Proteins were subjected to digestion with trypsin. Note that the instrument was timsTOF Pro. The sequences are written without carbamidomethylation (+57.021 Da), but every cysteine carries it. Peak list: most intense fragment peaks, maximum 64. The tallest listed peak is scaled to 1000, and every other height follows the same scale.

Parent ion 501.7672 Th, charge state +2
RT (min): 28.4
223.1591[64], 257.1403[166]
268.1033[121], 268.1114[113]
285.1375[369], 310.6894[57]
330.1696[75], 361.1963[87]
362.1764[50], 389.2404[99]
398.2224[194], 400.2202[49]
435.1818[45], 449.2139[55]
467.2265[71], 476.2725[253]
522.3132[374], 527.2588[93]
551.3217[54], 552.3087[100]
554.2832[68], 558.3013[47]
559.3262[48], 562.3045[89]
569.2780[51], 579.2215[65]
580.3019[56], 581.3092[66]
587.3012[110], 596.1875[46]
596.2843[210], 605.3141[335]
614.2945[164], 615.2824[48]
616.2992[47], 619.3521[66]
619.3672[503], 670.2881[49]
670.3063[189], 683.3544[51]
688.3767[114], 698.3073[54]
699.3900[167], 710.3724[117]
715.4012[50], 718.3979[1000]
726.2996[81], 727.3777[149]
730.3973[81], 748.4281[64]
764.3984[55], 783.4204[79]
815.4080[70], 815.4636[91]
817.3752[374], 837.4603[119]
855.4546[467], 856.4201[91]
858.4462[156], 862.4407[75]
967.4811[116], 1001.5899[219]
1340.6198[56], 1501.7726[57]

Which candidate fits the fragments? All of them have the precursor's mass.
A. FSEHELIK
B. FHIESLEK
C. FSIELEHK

Option B, FHIESLEK. b and y ions matched to peaks: 2 for A, 11 for B and 2 for C.

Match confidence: very strong
Annotated peaks:
389.2404,y3
476.2725,y4
605.3141,y5
718.3979,y6
855.4546,y7
285.1375,b2
398.2224,b3
527.2588,b4
614.2945,b5
727.3777,b6
856.4201,b7
587.3012,y5-H2O
596.2843,b5-H2O
257.1403,a2
467.2265,internal-HIES